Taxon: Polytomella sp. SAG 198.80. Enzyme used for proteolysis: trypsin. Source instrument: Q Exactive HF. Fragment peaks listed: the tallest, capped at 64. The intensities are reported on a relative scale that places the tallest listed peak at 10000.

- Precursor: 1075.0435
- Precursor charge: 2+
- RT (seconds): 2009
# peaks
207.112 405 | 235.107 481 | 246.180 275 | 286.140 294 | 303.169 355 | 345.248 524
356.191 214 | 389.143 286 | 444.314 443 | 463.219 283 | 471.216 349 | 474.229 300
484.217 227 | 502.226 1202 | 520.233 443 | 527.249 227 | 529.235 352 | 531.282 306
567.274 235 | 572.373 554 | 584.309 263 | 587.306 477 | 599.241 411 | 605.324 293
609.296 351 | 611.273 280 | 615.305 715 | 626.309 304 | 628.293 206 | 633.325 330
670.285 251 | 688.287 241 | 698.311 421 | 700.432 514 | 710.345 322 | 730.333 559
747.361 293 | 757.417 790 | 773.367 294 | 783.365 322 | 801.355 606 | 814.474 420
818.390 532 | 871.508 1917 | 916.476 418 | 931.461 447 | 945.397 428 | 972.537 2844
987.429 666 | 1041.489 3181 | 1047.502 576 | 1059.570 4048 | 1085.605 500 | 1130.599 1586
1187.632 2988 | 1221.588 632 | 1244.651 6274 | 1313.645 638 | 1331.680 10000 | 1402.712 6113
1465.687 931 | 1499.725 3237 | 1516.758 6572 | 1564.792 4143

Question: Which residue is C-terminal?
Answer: Lysine, symbol K.

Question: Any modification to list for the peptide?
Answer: No, there is none to report.

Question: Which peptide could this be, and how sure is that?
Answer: SFLDGLNASGGASTGNQQVVVK (99%)

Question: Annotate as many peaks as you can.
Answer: a2 (207.11) | b2 (235.11) | y2 (246.18) | int. LDG (286.14) | y3 (345.25) | int. QQV (356.19) | y4 (444.31) | b4 (463.22) | b5-H2O (502.23) | b5 (520.23) | y5 (572.37) | a6 (605.32) | b6-H2O (615.31) | b6 (633.33) | y6 (700.43) | b7-NH3 (730.33) | b7 (747.36) | y7 (814.47) | b8 (818.39) | y8 (871.51) | y9 (972.54) | y10 (1059.57) | y11 (1130.60) | y12 (1187.63) | y13 (1244.65) | y14 (1331.68) | y15 (1402.71) | y16-NH3 (1499.73) | y16 (1516.76)

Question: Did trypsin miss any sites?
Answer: None.

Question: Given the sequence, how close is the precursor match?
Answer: Calc. m/z 1075.0478, error -4.0 ppm.